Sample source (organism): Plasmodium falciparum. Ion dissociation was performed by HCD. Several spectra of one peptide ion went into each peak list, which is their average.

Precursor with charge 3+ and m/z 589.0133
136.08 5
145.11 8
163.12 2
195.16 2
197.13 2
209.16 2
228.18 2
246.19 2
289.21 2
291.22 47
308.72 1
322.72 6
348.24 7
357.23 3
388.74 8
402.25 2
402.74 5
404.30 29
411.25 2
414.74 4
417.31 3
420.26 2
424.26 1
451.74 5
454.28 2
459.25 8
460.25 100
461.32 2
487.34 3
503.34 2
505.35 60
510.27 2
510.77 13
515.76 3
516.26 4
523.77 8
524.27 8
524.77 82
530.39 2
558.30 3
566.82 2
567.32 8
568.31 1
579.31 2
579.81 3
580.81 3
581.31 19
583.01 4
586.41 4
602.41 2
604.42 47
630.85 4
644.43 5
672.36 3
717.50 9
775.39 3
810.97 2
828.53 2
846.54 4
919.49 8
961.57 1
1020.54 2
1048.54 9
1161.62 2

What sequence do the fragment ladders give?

Neutral mass 1764.018 Da (precursor m/z 589.0133, 3+).

The y ions, taken from the C-terminus, build up from water plus a proton (19.018):
y1 291.22: +272.20 = K(+144.10)
y2 404.30: +113.08 = L/I
y3 505.35: +101.05 = T
y4 604.42: +99.07 = V
y5 717.50: +113.08 = L/I
y6 846.54: +129.04 = E
y7 961.57: +115.03 = D
From the last y ion to the intact peptide (MH+): 803.46 = a gap (residues unknown)

Start at 1.007 (a proton) and follow the b series from the N-terminus:
b1 417.31: +416.30 = K(+144.10) with the terminal +144.10
b2 530.39: +113.08 = L/I
b3 644.43: +114.04 = N
b? 919.49: +275.06 = a gap (residues unknown)
b? 1048.54: +129.05 = E
b? 1161.62: +113.08 = L/I

Joining the ladders at b 644.43 and y 961.57: 160.03 = tentatively C + G, order unknown

Result: [iTRAQ4plex]-K[iTRAQ4plex]LN[160.03 Da]DELVTLK[iTRAQ4plex], incomplete where a mass is shown. I and L are not distinguished.

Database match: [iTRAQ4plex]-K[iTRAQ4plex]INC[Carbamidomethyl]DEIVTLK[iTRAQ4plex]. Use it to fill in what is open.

C[Carbamidomethyl] weighs 160.031, for the gap of 160.03.
Calculated mass 1764.018 Da; observed 1764.018 Da.

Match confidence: firm
Matched peaks: [(145.11, "intact tag"), (209.16, "b(1)++"), (291.22, "y(1)+"), (322.72, "b(3)++"), (402.74, "b(4)++"), (404.30, "y(2)+"), (417.31, "b(1)+"), (451.74, "b(5)-NH3++"), (460.25, "b(5)++"), (487.34, "y(3)-H2O+"), (505.35, "y(3)+"), (515.76, "b(6)-H2O++"), (516.26, "b(6)-NH3++"), (524.77, "b(6)++"), (530.39, "b(2)+"), (581.31, "b(7)++"), (583.01, "precursor-H2O+++"), (586.41, "y(4)-H2O+"), (604.42, "y(4)+"), (630.85, "b(8)++"), (644.43, "b(3)+"), (672.36, "b(9)-H2O++"), (717.50, "y(5)+"), (828.53, "y(6)-H2O+"), (846.54, "y(6)+"), (919.49, "b(5)+"), (961.57, "y(7)+"), (1020.54, "a(6)+"), (1048.54, "b(6)+"), (1161.62, "b(7)+")]